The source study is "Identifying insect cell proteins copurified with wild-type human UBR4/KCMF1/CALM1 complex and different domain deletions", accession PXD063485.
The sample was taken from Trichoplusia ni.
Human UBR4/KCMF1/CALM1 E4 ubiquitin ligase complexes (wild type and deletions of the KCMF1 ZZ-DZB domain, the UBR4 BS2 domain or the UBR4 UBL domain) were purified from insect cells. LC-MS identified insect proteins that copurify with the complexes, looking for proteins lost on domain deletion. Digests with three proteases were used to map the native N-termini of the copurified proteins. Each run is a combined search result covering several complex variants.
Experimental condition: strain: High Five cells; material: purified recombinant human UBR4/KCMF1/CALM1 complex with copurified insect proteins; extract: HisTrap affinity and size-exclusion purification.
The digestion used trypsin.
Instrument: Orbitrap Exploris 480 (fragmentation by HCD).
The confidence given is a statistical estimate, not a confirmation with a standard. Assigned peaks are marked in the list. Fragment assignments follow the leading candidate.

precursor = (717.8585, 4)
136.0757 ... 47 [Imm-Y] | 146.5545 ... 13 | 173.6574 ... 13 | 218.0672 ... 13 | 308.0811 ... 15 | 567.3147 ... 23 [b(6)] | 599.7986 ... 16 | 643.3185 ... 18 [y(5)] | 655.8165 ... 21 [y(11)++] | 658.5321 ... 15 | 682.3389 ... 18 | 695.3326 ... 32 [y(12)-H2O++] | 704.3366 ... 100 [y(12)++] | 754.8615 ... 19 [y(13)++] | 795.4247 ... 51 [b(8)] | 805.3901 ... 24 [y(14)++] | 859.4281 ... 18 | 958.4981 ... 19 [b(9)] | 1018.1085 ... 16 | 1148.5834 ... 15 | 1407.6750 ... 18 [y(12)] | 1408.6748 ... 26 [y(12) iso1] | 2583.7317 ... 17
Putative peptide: LPEGAVIDYTSLTTPTTDNVHHMLDK
Posterior probability: 90%
Modifications: none | Formula: C125H198N32O43S | Calculated mass: 2867.4011 Da | Matched intensity: 70% | Backbone bonds with an ion: 8 of 25 | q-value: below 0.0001 | From protein: UTP--glucose-1-phosphate uridylyltransferase (LOC113501660, A0A7E5WD39) | Location: 94-119 | Measured neutral mass: 2867.405 Da | Residues the ladder does not order: L1-V6, I7-D8, T10-L12, T16-H21, H22-K26